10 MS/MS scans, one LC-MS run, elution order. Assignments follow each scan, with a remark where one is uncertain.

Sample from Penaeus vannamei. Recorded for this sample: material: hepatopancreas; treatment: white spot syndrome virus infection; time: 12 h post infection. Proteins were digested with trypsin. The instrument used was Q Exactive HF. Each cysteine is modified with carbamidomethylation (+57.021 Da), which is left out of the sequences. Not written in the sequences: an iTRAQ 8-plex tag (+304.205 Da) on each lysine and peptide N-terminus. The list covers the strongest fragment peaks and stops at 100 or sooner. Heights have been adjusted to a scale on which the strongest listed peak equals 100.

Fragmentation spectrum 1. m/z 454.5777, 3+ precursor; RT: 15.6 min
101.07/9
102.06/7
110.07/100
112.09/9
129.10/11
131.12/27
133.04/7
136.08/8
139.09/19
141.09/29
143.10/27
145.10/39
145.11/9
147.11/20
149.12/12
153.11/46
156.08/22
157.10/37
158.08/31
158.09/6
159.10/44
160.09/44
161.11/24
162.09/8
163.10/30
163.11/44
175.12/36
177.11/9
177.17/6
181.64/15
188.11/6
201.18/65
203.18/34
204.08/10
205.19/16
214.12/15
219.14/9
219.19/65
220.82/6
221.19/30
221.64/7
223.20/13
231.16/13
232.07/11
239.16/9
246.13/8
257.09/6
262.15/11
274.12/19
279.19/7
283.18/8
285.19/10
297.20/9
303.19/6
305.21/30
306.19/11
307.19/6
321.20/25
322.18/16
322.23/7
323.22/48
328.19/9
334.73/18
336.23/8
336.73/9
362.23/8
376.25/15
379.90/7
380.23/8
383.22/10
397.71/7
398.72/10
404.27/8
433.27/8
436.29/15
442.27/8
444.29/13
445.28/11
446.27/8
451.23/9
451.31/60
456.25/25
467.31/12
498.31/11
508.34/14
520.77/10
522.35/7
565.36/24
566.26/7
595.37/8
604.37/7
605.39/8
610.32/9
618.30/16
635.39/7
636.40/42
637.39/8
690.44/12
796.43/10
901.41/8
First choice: RPTHDEFR (prob. 60%) / something unlisted (prob. 40%)
Identified fragments: 175.12 [y1]; 322.18 [y2]; 451.23 [y3]; 566.26 [y4]; 901.41 [y7]; 231.16 [b1++]; 456.25 [b5++]; 520.77 [b6++]; 158.09 [y1-NH3]; 321.20 [b3-H2O++]; 102.06 [immonium E]; 110.07 [immonium H]; 112.09 [immonium R-NH3]; 305.21 [cleaved tag]

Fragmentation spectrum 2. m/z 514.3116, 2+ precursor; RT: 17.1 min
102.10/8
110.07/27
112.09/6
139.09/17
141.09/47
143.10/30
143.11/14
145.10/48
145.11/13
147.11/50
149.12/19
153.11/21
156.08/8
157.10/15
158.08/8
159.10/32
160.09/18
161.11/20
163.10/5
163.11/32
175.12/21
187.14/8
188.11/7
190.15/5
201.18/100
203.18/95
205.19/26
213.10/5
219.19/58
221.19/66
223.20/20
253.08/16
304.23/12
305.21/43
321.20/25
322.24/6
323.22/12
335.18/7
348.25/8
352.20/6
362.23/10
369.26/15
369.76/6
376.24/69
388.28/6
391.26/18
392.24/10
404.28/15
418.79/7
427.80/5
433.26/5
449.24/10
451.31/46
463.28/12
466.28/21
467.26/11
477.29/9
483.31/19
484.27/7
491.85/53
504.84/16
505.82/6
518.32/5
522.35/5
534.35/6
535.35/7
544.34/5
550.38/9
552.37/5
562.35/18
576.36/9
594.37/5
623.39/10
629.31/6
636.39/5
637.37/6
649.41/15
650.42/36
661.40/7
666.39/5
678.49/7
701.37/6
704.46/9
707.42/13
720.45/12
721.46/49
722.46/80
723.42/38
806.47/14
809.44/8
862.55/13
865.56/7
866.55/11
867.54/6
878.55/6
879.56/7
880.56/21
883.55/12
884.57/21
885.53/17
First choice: GTVPPPR (prob. 45%) / something unlisted (prob. 55%)
Identified fragments: 175.12 [y1]; 466.28 [y4]; 666.39 [y6]; 463.28 [b2]; 562.35 [b3]; 352.20 [y3-NH3]; 544.34 [b3-H2O]; 534.35 [a3]; 112.09 [immonium R-NH3]

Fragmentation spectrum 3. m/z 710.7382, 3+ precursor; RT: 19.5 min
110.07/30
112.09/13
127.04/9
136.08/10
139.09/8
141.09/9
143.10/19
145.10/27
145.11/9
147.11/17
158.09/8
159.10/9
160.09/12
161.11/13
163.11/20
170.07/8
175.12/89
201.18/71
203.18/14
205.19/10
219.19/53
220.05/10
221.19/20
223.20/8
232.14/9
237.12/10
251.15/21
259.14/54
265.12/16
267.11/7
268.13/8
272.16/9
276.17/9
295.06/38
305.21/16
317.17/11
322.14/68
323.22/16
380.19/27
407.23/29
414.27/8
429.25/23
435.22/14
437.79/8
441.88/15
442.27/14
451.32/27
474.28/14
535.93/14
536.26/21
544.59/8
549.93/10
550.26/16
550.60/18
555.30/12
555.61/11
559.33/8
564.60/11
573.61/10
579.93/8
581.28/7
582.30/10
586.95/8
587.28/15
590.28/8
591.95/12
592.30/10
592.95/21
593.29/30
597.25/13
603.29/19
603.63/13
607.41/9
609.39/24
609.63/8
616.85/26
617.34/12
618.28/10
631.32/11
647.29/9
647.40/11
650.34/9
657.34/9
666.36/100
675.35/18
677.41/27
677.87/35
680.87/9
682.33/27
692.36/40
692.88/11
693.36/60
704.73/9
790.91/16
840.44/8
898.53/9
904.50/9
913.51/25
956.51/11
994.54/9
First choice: HKGGEDAGYGVK (prob. 90%)
Organism: Penaeus vannamei
Identified fragments: 451.32 [y1]; 607.41 [y3]; 898.53 [y6]; 442.27 [b1]; 437.79 [b2++]; 559.33 [b5++]; 616.85 [b6++]; 680.87 [b8++]; 790.91 [b10++]; 414.27 [a1]; 704.73 [p-H2O+++]; 110.07 [immonium H]; 136.08 [immonium Y]; 305.21 [cleaved tag]

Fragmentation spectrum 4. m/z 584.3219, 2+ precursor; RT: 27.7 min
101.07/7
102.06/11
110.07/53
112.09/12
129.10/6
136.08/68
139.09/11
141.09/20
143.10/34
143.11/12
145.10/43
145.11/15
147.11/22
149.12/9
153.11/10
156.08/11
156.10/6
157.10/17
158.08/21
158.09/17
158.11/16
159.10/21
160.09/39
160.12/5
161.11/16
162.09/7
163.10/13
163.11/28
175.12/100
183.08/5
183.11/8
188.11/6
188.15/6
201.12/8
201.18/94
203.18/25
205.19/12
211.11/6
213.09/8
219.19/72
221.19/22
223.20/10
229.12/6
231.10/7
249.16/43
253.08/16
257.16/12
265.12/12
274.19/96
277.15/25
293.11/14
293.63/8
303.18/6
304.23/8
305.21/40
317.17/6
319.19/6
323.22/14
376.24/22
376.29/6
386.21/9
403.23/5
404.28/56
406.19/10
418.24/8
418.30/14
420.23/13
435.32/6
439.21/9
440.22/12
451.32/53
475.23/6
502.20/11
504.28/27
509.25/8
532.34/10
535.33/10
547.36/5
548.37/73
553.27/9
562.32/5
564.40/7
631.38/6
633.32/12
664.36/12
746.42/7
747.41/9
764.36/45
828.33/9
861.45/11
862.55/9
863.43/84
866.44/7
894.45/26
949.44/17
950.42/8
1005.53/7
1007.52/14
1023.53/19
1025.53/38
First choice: VMETEVR (prob. 95%)
Organism: Penaeus vannamei
Identified fragments: 175.12 [y1]; 274.19 [y2]; 403.23 [y3]; 504.28 [y4]; 633.32 [y5]; 764.36 [y6]; 404.28 [b1]; 664.36 [b3]; 894.45 [b5]; 158.09 [y1-NH3]; 257.16 [y2-NH3]; 747.41 [b4-H2O]; 376.29 [a1]; 102.06 [immonium E]; 112.09 [immonium R-NH3]

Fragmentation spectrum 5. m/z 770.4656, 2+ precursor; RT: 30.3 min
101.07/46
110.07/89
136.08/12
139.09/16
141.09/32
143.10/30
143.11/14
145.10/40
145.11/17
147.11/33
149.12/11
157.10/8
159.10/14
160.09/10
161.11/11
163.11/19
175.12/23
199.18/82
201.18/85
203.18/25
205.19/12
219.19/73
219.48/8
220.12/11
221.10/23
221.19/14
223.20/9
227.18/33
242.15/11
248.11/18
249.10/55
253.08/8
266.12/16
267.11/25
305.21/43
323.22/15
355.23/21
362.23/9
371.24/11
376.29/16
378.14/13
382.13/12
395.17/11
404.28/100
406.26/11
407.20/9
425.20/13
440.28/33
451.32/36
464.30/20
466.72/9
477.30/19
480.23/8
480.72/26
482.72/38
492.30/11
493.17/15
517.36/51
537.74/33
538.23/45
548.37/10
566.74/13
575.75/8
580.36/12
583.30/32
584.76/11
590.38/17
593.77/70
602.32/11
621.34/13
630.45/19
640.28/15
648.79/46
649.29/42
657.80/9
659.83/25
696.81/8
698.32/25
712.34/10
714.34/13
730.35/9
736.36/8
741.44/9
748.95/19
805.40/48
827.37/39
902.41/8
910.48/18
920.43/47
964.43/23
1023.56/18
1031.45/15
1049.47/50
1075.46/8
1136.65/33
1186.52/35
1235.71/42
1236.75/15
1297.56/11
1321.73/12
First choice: VIISNEEK (prob. 45%) / VLLDQSEK (prob. 15%) / something unlisted (prob. 40%)
Identified fragments under the best match: 451.32 [y1]; 580.36 [y2]; 910.48 [y5]; 1023.56 [y6]; 1136.65 [y7]; 404.28 [b1]; 517.36 [b2]; 630.45 [b3]; 376.29 [a1]; 305.21 [cleaved tag]

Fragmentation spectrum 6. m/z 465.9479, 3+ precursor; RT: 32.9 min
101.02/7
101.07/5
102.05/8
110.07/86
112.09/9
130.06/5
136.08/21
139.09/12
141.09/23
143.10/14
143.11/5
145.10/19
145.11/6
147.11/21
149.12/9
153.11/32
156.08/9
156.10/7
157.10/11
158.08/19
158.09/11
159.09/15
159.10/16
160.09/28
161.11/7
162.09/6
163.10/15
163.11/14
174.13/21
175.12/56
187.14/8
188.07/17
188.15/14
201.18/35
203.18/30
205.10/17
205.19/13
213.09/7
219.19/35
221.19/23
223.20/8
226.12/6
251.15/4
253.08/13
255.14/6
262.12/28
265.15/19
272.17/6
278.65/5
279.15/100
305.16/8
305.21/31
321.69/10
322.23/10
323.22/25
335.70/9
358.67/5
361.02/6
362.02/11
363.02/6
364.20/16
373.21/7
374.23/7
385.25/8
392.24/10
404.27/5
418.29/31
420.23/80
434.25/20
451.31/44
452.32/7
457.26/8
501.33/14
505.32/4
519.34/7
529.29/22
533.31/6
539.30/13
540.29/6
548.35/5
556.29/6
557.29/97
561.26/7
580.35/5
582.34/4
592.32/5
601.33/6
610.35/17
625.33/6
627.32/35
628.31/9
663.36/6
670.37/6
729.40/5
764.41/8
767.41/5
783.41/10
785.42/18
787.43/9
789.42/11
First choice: unassigned

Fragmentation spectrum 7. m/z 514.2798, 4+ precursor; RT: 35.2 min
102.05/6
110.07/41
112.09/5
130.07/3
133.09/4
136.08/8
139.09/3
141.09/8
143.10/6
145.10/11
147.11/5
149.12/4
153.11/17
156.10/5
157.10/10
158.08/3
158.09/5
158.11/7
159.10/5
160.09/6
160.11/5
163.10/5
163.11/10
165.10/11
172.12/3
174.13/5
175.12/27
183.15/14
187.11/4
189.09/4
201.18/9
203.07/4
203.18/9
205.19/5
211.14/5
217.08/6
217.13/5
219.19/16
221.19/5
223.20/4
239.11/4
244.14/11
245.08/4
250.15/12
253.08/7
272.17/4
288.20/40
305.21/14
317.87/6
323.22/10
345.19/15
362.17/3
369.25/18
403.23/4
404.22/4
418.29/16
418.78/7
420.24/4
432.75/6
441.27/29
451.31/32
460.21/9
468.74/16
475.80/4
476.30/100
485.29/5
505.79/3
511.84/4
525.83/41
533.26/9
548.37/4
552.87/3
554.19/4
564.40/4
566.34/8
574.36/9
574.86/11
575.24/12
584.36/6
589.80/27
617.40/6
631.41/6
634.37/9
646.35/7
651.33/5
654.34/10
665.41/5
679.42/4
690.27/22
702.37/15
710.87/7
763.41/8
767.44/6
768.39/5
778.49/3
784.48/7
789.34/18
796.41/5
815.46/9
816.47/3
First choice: LTDELLEERPNHQR (prob. 99%)
Identified fragments: 175.12 [y1]; 651.33 [y5]; 404.22 [y6++]; 468.74 [y7++]; 533.26 [y8++]; 589.80 [y9++]; 646.35 [y10++]; 710.87 [y11++]; 768.39 [y12++]; 418.29 [b1]; 634.37 [b3]; 763.41 [b4]; 158.09 [y1-NH3]; 102.05 [immonium E]; 110.07 [immonium H]; 112.09 [immonium R-NH3]

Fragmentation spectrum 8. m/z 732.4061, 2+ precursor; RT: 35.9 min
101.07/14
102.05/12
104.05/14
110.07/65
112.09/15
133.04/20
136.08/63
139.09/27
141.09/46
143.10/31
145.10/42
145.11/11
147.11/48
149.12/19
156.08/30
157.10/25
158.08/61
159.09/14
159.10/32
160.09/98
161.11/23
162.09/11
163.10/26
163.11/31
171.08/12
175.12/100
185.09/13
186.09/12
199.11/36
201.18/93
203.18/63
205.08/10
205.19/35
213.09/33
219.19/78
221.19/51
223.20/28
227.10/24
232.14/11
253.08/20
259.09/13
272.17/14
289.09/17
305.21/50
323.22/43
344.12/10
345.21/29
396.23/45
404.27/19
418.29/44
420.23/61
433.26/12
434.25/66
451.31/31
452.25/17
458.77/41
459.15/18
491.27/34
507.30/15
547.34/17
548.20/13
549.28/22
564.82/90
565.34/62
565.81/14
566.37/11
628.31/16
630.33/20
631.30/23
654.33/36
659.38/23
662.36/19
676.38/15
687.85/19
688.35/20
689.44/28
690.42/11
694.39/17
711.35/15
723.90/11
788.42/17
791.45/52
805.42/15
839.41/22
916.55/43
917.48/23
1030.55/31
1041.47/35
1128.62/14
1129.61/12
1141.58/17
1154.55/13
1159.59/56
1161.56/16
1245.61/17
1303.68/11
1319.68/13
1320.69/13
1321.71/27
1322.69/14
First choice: EIEELNVASR (prob. 65%) / something unlisted (prob. 35%)
Identified fragments: 175.12 [y1]; 659.38 [y6]; 788.42 [y7]; 917.48 [y8]; 1030.55 [y9]; 434.25 [b1]; 547.34 [b2]; 676.38 [b3]; 805.42 [b4]; 723.90 [p-NH3++]; 102.05 [immonium E]; 112.09 [immonium R-NH3]

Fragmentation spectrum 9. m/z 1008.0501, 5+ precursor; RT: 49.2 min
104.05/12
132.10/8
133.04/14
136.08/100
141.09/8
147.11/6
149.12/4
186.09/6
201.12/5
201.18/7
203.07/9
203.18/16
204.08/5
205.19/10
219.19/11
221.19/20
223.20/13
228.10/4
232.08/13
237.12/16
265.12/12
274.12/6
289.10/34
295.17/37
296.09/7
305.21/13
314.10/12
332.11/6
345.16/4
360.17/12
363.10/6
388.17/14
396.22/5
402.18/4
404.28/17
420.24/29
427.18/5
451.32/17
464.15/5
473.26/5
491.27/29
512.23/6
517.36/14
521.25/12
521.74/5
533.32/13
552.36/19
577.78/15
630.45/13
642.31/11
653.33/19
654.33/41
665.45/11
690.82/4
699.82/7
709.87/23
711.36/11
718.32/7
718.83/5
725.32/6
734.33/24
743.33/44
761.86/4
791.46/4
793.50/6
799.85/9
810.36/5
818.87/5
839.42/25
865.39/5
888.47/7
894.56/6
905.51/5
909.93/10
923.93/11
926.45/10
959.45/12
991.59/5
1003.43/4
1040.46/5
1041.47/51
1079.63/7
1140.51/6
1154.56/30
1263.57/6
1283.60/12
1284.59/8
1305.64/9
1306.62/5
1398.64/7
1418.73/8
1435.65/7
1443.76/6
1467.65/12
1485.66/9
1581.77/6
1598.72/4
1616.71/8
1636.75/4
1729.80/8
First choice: unidentified

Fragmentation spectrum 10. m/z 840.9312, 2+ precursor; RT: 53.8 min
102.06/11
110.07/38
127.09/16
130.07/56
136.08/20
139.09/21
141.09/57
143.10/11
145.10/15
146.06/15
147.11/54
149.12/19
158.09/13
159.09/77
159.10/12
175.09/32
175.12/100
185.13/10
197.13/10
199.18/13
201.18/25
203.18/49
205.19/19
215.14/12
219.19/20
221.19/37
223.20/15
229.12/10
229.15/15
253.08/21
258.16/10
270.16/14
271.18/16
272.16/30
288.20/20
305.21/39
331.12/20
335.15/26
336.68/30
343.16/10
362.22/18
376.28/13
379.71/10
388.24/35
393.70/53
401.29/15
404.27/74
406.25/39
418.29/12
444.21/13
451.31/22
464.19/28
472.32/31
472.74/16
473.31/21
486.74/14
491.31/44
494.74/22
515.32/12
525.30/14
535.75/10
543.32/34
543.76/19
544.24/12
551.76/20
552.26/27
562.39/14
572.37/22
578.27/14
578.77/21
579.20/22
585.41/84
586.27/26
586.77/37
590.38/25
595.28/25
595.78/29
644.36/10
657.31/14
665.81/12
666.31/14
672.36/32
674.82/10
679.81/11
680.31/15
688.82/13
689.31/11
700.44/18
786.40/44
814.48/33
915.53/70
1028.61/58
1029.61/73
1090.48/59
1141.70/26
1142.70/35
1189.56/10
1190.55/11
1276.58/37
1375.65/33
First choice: not identified